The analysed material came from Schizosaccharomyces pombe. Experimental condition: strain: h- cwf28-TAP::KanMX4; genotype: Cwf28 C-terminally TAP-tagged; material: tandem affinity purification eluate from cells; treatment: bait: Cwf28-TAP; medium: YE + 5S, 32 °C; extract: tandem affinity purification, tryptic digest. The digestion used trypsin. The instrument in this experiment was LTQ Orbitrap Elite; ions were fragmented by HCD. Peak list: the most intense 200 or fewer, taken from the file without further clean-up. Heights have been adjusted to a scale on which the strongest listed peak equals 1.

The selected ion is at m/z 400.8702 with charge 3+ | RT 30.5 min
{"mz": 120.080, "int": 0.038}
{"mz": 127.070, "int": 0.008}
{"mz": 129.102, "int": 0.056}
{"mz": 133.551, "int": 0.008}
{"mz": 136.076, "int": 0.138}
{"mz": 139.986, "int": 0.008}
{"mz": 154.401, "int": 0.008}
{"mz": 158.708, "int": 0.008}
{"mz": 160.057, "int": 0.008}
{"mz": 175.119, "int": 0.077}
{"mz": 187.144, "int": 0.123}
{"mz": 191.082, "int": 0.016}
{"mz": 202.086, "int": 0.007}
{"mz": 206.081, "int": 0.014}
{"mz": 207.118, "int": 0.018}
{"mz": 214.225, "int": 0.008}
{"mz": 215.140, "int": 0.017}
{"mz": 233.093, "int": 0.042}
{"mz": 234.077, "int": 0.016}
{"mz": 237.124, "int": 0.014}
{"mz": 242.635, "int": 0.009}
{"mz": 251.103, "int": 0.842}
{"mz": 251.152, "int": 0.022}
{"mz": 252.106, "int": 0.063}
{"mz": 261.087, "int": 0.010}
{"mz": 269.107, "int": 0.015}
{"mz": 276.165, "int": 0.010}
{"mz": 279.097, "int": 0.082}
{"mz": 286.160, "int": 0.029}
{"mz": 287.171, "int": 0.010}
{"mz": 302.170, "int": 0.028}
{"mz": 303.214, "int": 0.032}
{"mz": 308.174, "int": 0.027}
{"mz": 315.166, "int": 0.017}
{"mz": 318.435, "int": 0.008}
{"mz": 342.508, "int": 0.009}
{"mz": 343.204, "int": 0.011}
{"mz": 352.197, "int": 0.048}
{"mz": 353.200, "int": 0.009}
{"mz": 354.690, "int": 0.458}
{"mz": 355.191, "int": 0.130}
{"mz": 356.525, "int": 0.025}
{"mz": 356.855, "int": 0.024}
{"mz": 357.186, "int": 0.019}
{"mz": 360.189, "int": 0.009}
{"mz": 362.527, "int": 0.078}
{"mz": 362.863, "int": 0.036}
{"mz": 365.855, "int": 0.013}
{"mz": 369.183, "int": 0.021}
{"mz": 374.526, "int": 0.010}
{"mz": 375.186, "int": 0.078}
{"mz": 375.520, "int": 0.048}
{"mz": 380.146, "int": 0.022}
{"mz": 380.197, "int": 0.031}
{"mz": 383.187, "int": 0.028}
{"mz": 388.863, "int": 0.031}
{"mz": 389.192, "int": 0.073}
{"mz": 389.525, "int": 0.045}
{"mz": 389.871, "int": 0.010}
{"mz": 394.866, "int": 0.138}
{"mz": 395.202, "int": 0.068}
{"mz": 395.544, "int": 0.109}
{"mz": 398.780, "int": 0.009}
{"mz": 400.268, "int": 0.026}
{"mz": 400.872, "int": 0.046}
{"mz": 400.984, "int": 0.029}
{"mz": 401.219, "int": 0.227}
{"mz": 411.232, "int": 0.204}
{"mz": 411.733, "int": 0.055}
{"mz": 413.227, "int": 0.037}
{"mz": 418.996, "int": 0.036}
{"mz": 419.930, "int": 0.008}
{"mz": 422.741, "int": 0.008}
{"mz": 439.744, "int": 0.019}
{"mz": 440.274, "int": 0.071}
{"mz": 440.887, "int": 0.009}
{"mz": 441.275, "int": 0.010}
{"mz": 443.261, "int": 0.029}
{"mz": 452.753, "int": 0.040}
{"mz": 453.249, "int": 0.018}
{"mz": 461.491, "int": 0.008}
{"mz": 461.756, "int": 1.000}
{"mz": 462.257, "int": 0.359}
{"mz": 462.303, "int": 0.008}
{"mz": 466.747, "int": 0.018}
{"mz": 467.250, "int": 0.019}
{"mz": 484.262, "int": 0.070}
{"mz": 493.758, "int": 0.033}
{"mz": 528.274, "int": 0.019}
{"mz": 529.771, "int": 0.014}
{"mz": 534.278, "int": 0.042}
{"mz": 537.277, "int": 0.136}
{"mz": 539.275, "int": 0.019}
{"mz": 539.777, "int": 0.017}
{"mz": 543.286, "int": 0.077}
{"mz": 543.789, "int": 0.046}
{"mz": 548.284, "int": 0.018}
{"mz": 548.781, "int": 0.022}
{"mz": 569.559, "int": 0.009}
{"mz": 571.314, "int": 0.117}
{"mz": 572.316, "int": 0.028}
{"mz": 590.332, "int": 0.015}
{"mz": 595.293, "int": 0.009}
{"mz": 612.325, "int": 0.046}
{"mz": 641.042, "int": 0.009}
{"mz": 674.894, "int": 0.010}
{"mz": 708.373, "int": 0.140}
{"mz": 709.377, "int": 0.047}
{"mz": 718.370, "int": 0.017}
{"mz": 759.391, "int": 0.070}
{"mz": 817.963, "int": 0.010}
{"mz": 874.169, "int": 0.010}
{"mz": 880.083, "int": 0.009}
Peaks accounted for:
  175.119 y1
  303.214 y2
  440.274 y3
  571.314 y4
  286.160 y4++
  708.373 y5
  354.690 y5++
  411.232 y6++
  461.756 y7++
  308.174 y7+++
  543.286 y8++
  362.527 y8+++
  279.097 b2
  380.146 b3
  452.753 y7-H2O++
  534.278 y8-H2O++
  261.087 b2-H2O
  251.103 a2
  394.866 p-H2O+++
  400.872 p+++
  187.144 internal TI-CO
  215.140 internal TI
  251.152 internal IH
  269.107 internal HM
  352.197 internal TIH
  136.076 imm(Y)
  252.106 a2 iso1
  353.200 internal TIH iso1
  355.191 y5++ iso1
  362.863 y8+++ iso1
  395.202 p-H2O+++ iso1
  411.733 y6++ iso1
  441.275 y3 iso1
  462.257 y7++ iso1
  543.789 y8++ iso1
  572.316 y4 iso1
  709.377 y5 iso1
Peptide: DYTIHMHKR
Estimated confidence: 0.99
Precursor mass error: +1.5 ppm
Backbone bonds with an ion: 8 of 8
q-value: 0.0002
Protein match: Large ribosomal subunit protein eL31 (rpl31, Q9URX6)
Location: 16-24
Residues the ladder does not order: none